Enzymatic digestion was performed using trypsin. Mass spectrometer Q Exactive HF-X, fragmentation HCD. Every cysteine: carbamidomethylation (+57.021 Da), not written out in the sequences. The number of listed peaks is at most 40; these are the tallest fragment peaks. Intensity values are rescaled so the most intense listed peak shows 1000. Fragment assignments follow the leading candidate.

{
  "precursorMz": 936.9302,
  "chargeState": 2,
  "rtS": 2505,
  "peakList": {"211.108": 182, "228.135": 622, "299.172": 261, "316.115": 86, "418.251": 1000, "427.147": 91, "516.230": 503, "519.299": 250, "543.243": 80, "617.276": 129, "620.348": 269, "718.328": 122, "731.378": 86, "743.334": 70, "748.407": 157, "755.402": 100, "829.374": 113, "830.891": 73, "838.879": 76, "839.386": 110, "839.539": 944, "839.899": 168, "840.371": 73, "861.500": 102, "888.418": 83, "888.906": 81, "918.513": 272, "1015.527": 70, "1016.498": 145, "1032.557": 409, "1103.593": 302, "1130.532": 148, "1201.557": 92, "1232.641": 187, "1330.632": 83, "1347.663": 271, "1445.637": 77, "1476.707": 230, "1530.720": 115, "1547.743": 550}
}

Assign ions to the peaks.
516.230 is y4; 617.276 is y5 +T; 718.328 is y6 +T; 1016.498 is y9 +GLQ; 1130.532 is y10 +N; 1201.557 is y11 +A; 1330.632 is y12 +E; 1445.637 is y13 +D; 228.135 is b2 +VQ; 299.172 is b3 +A; 543.243 is b5 +ED; 743.334 is b7 +EA; 418.251 is y4-H3PO4; 519.299 is y5-H3PO4; 620.348 is y6-H3PO4; 748.407 is y7-H3PO4; 861.500 is y8-H3PO4; 918.513 is y9-H3PO4; 1032.557 is y10-H3PO4; 1103.593 is y11-H3PO4; 1232.641 is y12-H3PO4; 1347.663 is y13-H3PO4; 1476.707 is y14-H3PO4; 1547.743 is y15-H3PO4; 211.108 is b2-NH3; 316.115 is internal-AED

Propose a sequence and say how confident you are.
VQAEDEANGLQTTPAS(ph)R(+6)
Confidence: very high, 99%
Could also be: -